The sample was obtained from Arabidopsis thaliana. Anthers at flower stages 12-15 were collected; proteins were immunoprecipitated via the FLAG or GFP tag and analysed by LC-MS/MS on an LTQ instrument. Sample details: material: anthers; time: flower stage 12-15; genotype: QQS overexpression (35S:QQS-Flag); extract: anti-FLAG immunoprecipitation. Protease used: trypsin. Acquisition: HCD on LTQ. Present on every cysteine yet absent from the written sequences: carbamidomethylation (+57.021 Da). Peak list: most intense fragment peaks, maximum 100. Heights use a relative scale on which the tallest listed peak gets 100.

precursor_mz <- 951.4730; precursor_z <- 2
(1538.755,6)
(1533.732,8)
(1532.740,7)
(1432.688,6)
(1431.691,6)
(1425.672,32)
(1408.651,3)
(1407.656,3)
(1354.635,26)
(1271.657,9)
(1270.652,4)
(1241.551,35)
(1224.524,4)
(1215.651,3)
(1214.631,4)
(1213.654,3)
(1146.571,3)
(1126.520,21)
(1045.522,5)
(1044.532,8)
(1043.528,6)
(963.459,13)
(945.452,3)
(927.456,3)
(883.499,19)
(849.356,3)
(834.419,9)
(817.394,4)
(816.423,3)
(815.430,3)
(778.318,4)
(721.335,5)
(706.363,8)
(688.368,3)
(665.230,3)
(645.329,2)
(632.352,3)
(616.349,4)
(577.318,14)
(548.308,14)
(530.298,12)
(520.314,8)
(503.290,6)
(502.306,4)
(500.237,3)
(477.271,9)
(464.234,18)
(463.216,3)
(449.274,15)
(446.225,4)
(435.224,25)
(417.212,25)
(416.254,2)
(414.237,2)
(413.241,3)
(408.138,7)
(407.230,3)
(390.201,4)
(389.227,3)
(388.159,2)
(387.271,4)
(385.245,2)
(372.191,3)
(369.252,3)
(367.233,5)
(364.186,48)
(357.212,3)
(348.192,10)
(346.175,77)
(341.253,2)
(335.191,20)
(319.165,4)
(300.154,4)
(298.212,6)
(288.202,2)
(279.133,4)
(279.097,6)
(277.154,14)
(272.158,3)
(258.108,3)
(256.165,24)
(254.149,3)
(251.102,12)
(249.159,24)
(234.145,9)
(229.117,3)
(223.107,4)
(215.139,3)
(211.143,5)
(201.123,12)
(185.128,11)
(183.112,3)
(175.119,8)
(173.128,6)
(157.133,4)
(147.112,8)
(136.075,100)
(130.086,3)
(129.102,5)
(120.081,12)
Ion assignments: y1 +K (147.112); y2 +S (234.145); y3 +T (335.191); y4 +E (464.234); y5 +L (577.318); y6 +E (706.363); y7 +Q (834.419); y8 +E (963.459); y9 +Y (1126.520); y10 +D (1241.551); y11 +L (1354.635); y12 +A (1425.672); y13 +I (1538.755); b2 +LS (201.123); b3 +Y (364.186); b4 +I (477.271); b5 +A (548.308); y1-H2O (129.102); y1-NH3 (130.086); y4-H2O (446.225); y7-NH3 (817.394); y8-H2O (945.452); y10-NH3 (1224.524); y12-H2O (1407.656); y12-NH3 (1408.651); b2-H2O (183.112); b3-H2O (346.175); b5-H2O (530.298); a2 (173.128); a4 (449.274); a5 (520.314); internal IA-CO (157.133); internal IA (185.128); internal SY-CO (223.107); internal LD (229.117); internal YI-CO (249.159); internal SY (251.102); internal EQ (258.108); internal YI (277.154); internal DY (279.097); internal IAL (298.212); internal ALD (300.154); internal YIA (348.192); internal DYE (408.138); internal IALD (413.241); internal SYIA (435.224); internal ALDY (463.216); internal EQEL (500.237); Imm-Y (136.075)
Candidate sequences: {"LSYIALDYEQELETSK": 0.99}
Calculated monoisotopic mass: 1900.9306 Da
Error: +0.5 ppm
Source protein: Actin-12 (ACT12, P53497)
Residues: 218-233
Protein's organism: Arabidopsis thaliana
Precursor neutral mass: 1900.931 Da
Residues whose order the peaks leave open: L1-S2
Looks chimeric with: AAIITCGGLCPGLNDVIR (2+, m/z 950.49): y1 (175.119); b3 (256.165); y2 (288.202); b4 (369.252); y3 (387.271); y8 (883.499); y9 (1043.528); y12 (1270.652)